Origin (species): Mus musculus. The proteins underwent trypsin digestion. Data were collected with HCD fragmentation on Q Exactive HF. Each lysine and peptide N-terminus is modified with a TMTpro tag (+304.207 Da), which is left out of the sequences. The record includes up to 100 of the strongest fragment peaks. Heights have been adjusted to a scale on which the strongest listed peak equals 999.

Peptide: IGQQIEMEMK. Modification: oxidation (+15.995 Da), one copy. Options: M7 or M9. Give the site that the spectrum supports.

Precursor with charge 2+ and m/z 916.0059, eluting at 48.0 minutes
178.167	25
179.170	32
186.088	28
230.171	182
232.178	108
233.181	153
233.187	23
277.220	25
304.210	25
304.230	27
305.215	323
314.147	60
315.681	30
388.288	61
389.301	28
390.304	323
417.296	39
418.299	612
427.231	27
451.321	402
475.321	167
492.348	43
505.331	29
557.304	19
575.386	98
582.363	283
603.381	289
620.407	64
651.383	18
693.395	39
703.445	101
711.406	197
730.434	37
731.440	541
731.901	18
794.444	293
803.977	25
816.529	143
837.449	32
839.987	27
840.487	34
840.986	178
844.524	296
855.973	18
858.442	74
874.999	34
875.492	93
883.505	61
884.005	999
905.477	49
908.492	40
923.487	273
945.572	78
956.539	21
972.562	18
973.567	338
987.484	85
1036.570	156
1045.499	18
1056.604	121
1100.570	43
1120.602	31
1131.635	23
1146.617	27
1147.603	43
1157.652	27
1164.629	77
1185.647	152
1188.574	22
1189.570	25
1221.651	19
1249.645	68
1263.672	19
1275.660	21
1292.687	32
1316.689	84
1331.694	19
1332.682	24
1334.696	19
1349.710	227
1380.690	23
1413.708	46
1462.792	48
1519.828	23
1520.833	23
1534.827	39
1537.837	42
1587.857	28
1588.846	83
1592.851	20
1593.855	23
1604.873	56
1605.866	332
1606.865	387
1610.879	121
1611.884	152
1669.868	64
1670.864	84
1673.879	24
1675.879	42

With the modification at M7, the peptide reads IGQQIEM(ox)EMK. Judged by y2 at 582.363, y3 at 711.406 and b8 at 1249.645, the fit is to M7 and not to M9.

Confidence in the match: secure, 99%
Identified fragments: 305.215: cleaved tag | 314.147: internal GQQ | 390.304: a1 | 418.299: b1 | 427.231: internal GQQI | 451.321: y1 | 475.321: b2 | 575.386: a3 | 582.363: y2 | 603.381: b3 | 693.395: y3-H2O | 703.445: a4 | 711.406: y3 | 731.440: b4 | 794.444: y4-CH4SO | 816.529: a5 | 844.524: b5 | 858.442: y4 | 884.005: p-CH4SO(2+) | 923.487: y5-CH4SO | 945.572: a6 | 956.539: b6-NH3 | 973.567: b6 | 987.484: y5 | 1036.570: y6-CH4SO | 1056.604: b7-CH4SO | 1100.570: y6 | 1120.602: b7 | 1164.629: y7-CH4SO | 1185.647: b8-CH4SO | 1221.651: a8 | 1249.645: b8 | 1292.687: y8-CH4SO | 1316.689: b9-CH4SO | 1349.710: y9-CH4SO | 1380.690: b9 | 1413.708: y9